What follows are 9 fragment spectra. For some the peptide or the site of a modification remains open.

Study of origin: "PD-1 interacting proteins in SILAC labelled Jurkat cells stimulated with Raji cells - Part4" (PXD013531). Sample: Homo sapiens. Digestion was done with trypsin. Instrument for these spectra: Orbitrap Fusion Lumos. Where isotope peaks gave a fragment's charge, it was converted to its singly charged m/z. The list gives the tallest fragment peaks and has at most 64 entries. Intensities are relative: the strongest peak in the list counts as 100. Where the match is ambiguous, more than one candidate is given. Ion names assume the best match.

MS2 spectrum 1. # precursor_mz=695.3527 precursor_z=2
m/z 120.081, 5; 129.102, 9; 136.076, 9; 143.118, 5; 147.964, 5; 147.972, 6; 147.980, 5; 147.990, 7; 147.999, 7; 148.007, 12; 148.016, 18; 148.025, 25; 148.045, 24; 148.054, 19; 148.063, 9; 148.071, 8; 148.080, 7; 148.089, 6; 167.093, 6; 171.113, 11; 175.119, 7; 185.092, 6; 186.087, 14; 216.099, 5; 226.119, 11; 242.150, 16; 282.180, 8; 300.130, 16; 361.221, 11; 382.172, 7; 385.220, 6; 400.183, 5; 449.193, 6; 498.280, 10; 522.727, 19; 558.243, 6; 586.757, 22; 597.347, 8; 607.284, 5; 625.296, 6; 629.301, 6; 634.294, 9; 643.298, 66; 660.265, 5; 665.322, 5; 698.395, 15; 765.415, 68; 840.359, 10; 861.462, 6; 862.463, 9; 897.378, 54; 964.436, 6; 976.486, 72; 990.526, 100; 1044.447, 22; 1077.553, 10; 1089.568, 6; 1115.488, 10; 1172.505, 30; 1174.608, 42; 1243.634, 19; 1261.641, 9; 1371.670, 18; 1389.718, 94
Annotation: 282.18 y2, 765.42 y7, 990.53 y9, 1077.55 y10, 1174.61 y11, 1261.64 y12, 216.10 b3, 400.18 b5, 625.30 b7, 1243.63 y12-H2O, 382.17 b5-H2O, 607.28 b7-H2O
Candidates, best first:
1. AGSPSPQPSGELPR(+10.01) | fairly high
Chemical formula: C52[13C]6H94N14[15N]4O21
Theoretical neutral mass: 1388.6924 Da
Share of listed intensity explained: 26%
Source protein: Rho GTPase-activating protein 45 (ARHGAP45, Q92619)
Protein positions: 21-34

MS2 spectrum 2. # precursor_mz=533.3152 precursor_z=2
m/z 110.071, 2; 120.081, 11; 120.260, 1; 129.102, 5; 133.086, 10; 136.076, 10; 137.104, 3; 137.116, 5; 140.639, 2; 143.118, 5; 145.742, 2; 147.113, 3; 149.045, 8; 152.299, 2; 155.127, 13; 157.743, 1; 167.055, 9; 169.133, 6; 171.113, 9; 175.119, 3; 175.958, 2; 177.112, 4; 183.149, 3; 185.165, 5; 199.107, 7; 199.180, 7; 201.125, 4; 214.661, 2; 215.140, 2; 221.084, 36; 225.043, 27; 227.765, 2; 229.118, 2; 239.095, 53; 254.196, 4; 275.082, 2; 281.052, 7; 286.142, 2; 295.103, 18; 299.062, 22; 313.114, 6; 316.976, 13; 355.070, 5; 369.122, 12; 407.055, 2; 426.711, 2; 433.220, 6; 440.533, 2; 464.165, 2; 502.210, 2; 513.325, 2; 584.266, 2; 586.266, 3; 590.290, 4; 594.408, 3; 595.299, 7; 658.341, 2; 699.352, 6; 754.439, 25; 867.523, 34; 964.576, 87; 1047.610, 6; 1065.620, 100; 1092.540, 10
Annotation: 155.13 y1, 254.20 y2, 594.41 y5, 754.44 y6, 867.52 y7, 964.58 y8, 199.11 b2, 586.27 b5, 699.35 b6, 137.12 y1-H2O, 171.11 a2, 1065.62 precursor
Candidates, best first:
1. TPLC(+57.02)NLLVK(+8.01) | high
Chemical formula: C41[13C]6H84N10[15N]2O13S
Theoretical neutral mass: 1064.6144 Da
Share of listed intensity explained: 45%
Source protein: Protein C-mannosyl-transferase DPY19L1 (DPY19L1, Q2PZI1)
Protein positions: 644-652

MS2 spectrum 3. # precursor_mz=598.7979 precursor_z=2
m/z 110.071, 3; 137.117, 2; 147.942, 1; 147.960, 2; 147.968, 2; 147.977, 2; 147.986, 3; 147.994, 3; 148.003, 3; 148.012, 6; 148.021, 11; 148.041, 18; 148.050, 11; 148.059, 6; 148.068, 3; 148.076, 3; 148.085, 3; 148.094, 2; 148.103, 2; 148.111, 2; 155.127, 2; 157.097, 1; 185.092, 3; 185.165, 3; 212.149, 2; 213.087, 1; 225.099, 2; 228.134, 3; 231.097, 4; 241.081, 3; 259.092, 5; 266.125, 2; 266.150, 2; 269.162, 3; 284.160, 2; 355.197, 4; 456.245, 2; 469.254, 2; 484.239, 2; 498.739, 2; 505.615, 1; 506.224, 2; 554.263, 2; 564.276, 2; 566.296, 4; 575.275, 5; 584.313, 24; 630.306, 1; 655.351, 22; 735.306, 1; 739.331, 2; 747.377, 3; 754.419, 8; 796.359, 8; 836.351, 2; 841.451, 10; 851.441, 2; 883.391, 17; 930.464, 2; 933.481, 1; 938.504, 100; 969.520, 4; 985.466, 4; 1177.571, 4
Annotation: 155.13 y1, 212.15 y2, 584.31 y6, 655.35 y7, 754.42 y8, 841.45 y9, 938.50 y10, 259.09 b2, 137.12 y1-H2O, 469.25 y5-H2O, 241.08 b2-H2O, 231.10 a2, 157.10 int(PS-CO), 185.09 int(PS), 266.15 int(PSV-H2O), 284.16 int(PSV), 355.20 int(PSVA)
Candidates, best first:
1. EEPSVAPSSTGK(+8.01) | high
Chemical formula: C43[13C]6H81N11[15N]2O21
Theoretical neutral mass: 1195.5812 Da
Share of listed intensity explained: 53%
Source protein: NADH dehydrogenase [ubiquinone] 1 alpha subcomplex assembly factor 2 (NDUFAF2, Q8N183)
Protein positions: 141-152

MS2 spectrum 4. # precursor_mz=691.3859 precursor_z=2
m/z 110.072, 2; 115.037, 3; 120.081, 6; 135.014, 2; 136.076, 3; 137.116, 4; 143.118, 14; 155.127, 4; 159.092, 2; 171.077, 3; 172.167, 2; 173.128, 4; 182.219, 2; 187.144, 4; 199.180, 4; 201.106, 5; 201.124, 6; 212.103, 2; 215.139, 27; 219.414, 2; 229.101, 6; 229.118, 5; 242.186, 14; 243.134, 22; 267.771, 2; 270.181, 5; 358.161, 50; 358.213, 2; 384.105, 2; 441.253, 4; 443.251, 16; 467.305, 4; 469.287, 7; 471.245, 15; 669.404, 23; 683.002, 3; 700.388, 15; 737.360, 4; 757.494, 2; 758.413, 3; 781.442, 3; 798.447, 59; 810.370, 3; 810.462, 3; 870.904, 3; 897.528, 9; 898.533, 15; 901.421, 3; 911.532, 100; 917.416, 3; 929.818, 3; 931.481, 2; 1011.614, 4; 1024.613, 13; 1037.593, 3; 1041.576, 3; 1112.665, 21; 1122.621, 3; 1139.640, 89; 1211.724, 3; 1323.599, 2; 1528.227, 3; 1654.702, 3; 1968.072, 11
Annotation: 155.13 y1, 469.29 y4, 669.40 y6, 798.45 y7, 911.53 y8, 1024.61 y9, 1139.64 y10, 243.13 b2, 358.16 b3, 471.25 b4, 137.12 y1-H2O, 1122.62 y10-NH3, 215.14 a2, 443.25 a4, 173.13 int(SI-CO), 201.12 int(SI), 229.12 int(DI)
Candidates, best first:
1. LEDILESINSIK(+8.01) | high
Chemical formula: C54[13C]6H104N12[15N]2O22
Theoretical neutral mass: 1380.7592 Da
Share of listed intensity explained: 67%
Source protein: Transmembrane emp24 domain-containing protein 5 (TMED5, Q9Y3A6)
Protein positions: 153-164

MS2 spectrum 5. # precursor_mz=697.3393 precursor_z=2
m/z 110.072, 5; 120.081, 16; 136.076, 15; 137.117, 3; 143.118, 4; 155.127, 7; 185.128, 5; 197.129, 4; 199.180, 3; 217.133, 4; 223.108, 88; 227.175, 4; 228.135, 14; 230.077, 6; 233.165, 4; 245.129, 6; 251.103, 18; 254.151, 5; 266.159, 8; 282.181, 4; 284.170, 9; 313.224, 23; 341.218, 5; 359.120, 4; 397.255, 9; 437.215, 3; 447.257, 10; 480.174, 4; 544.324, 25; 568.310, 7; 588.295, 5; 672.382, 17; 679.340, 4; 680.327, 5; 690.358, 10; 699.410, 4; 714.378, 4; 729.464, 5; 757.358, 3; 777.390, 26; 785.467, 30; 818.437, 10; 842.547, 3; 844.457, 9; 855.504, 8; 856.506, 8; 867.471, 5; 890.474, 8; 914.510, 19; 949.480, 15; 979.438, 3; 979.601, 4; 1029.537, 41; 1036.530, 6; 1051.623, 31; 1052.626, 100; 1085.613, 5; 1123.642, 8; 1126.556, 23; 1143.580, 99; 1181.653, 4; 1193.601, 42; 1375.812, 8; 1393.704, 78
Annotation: 155.13 y1, 284.17 y2, 397.26 y3, 544.32 y4, 672.38 y5, 785.47 y6, 914.51 y7, 1029.54 y8, 1143.58 y9, 251.10 b2, 480.17 b4, 137.12 y1-H2O, 266.16 y2-H2O, 1126.56 y9-NH3, 223.11 a2, 230.08 int(ND), 359.12 int(NDE), 120.08 Imm-F, 136.08 Imm-Y
Candidates, best first:
1. SYNDELQFLEK(+8.01) | high
Chemical formula: C56[13C]6H92N12[15N]2O22
Theoretical neutral mass: 1392.6653 Da
Share of listed intensity explained: 45%
Source protein: RNA-splicing ligase RtcB homolog (RTCB, Q9Y3I0)
Protein positions: 4-14

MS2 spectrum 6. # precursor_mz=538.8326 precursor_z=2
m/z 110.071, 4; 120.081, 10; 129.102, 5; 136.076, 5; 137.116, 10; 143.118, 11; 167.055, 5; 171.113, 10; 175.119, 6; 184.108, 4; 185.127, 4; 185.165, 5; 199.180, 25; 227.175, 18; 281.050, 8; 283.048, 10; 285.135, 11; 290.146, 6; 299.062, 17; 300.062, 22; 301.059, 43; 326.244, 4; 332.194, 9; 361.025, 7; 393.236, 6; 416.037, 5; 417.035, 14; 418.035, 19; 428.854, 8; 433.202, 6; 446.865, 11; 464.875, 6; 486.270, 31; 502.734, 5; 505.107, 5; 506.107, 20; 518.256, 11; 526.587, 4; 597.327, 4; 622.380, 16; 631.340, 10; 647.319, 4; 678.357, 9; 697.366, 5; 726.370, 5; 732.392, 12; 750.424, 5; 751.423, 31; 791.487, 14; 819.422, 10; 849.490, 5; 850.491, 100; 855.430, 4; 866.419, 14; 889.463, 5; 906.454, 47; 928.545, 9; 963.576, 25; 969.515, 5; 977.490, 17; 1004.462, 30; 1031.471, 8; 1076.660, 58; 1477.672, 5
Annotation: 185.13 y1, 486.27 y4, 622.38 y5, 751.42 y6, 850.49 y7, 963.58 y8, 227.18 b2, 326.24 b3, 199.18 a2, 1076.66 precursor, 120.08 Imm-F
Candidates, best first:
1. IIVEK(+8.01)PFGR(+10.01) | high
Chemical formula: C38[13C]12H83N7[15N]6O12
Theoretical neutral mass: 1075.6509 Da
Share of listed intensity explained: 37%
Source protein: Glucose-6-phosphate 1-dehydrogenase (G6PD, P11413)
Protein positions: 167-175

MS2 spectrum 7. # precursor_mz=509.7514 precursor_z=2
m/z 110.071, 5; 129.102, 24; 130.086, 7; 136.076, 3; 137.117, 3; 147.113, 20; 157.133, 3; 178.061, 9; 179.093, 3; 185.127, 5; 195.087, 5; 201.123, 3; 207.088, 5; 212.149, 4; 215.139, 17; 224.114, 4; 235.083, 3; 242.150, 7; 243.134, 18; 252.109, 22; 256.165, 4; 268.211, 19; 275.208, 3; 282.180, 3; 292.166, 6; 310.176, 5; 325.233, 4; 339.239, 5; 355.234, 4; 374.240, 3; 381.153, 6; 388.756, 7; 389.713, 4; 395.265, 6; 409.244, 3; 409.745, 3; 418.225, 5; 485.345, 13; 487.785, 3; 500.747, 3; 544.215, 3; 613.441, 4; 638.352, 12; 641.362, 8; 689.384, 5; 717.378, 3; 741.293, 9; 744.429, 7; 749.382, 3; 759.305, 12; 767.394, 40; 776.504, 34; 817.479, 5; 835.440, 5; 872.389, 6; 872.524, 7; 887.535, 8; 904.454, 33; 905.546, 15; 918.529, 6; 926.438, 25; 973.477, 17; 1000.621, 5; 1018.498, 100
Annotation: 147.11 y1, 374.24 y3, 638.35 y5, 767.39 y6, 252.11 b2, 381.15 b3, 544.22 b4, 759.31 b6, 872.39 b7, 129.10 y1-H2O, 130.09 y1-NH3, 749.38 y6-H2O, 741.29 b6-H2O, 224.11 a2, 500.75 precursor-H2O(2+), 1018.50 precursor, 110.07 Imm-H, 136.08 Imm-Y
Candidates, best first:
1. GH(+57.02)EYTNIK | low
2. (+57.02)-GHEYTNIK | very low
These differ only in where the modification sits.
Source protein: Tyrosine-protein phosphatase non-receptor type 11 (PTPN11, Q06124)
Protein positions: 539-546

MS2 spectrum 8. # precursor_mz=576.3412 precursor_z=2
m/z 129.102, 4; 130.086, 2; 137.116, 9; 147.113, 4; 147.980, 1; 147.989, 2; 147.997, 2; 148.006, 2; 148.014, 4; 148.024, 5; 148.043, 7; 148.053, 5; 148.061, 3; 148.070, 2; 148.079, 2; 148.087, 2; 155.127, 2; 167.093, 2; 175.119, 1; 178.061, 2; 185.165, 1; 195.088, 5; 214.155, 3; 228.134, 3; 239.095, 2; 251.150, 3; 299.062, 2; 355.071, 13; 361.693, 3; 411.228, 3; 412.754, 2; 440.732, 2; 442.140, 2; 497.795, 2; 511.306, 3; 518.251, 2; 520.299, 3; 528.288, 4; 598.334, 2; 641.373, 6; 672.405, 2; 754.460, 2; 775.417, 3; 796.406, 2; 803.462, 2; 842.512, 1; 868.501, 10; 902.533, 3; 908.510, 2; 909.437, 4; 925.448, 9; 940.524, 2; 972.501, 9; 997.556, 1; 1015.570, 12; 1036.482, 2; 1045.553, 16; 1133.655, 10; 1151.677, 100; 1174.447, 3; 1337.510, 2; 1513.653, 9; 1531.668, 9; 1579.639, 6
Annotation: 155.13 y1, 528.29 y5, 641.37 y6, 754.46 y7, 868.50 y8, 1015.57 y9, 997.56 b9, 137.12 y1-H2O, 1151.68 precursor
Candidates, best first:
1. K(+8.01)FNILGTNTK(+8.01) | fairly high
Chemical formula: C39[13C]12H86N10[15N]4O15
Theoretical neutral mass: 1150.6681 Da
Share of listed intensity explained: 41%
Source protein: Signal transducer and activator of transcription 3 (STAT3, P40763)
Protein positions: 383-392

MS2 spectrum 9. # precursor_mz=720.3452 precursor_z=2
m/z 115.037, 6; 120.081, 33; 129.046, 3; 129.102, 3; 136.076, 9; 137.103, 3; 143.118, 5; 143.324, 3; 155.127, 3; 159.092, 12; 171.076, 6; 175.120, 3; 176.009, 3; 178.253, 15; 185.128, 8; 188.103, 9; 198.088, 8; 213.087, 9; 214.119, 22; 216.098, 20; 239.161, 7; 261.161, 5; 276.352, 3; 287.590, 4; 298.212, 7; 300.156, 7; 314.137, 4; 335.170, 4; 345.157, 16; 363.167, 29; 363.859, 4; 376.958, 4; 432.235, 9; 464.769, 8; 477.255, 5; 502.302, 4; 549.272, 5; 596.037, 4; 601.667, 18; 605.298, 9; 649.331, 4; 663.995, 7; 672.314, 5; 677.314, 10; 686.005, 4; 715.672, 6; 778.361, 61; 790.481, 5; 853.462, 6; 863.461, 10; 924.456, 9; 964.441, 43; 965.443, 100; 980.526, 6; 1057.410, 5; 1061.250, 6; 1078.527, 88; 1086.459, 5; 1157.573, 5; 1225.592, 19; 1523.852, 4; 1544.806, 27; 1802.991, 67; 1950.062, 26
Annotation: 185.13 y1, 300.16 y2, 677.31 y5, 778.36 y6, 964.44 y7, 216.10 b2, 363.17 b3, 198.09 b2-H2O, 345.16 b3-H2O, 188.10 a2, 335.17 a3, 120.08 Imm-F, 159.09 Imm-W
Candidates, best first:
1. NTFLWTEFTDR(+10.01) | high
Chemical formula: C60[13C]6H92N12[15N]4O20
Theoretical neutral mass: 1438.6756 Da
Share of listed intensity explained: 30%
Source protein: Type 1 phosphatidylinositol 4,5-bisphosphate 4-phosphatase (PIP4P1, Q86T03)
Protein positions: 179-189